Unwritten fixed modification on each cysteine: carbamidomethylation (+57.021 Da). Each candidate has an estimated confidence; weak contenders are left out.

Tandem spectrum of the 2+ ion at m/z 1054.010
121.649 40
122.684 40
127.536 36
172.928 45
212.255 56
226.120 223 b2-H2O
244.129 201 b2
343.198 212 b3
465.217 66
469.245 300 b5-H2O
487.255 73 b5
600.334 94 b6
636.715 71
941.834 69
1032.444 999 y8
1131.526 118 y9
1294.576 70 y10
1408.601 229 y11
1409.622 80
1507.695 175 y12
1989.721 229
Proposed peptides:
1. (+43.01)-TVVSGLVNYVPEEEMQNR - weak

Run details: The study's record names Spodoptera frugiperda and Trichoplusia ni. Sample details: strain: High Five; material: cells; extract: tryptic peptides, high pH reversed-phase prefractionated; method: MaxQuant Andromeda peak list, HCD FTMS. Digested with trypsin. The software merged each recognised isotope cluster into one peak at charge 1.